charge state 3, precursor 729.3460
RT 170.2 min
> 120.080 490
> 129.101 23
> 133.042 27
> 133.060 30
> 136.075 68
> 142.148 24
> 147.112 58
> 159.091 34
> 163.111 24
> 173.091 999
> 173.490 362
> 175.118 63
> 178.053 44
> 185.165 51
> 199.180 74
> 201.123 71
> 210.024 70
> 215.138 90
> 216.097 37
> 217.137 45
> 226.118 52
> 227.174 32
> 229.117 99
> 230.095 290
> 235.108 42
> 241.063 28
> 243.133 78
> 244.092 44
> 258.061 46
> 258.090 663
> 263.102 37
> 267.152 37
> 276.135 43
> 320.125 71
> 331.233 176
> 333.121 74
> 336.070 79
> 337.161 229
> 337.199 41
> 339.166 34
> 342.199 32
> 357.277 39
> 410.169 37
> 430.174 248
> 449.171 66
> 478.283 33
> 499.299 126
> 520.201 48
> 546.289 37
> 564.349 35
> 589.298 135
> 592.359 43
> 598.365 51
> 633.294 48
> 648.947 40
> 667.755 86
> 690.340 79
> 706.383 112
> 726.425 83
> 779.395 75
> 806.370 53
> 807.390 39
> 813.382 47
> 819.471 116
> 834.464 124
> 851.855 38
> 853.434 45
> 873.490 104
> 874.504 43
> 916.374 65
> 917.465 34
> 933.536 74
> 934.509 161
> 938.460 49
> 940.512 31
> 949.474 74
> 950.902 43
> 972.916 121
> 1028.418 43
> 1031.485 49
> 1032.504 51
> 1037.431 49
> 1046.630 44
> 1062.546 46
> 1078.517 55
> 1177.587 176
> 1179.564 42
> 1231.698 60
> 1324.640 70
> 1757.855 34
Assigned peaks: Imm-F (120.080); Imm-C(cam) (133.042); y2+ (173.091); a2+ (201.123); b2+ (229.117); internal FDG (320.125); y3+ (333.121); b3+ (342.199); internal DFF (410.169); y4+ (430.174); b10++ (589.298); b6+ (706.383); b14-H2O++ (813.382); b7+ (819.471); b8-NH3+ (917.465); b8+ (934.509); b9+ (1062.546); b10+ (1177.587); b11+ (1324.640)
Match: VELLHNIDQDFFDGLPC[Carbamidomethyl]PG
Confidence: 99%
Formula: C98H144N24O31S
Calculated monoisotopic mass: 2185.0150 Da
Precursor error: +0.5 ppm
Bond coverage: 11 of 18
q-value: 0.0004
Taxon: Mus musculus
Precursor neutral mass: 2185.016 Da
Cleavage: one end was not made by the enzyme
Stretches of unproven order: V1-E2, L4-N6, F12-L15, P18-G19

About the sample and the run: The sample is from Mus musculus. Enzymatic digestion was performed using trypsin. Spectra were acquired by HCD fragmentation; the instrument was Orbitrap Fusion Lumos.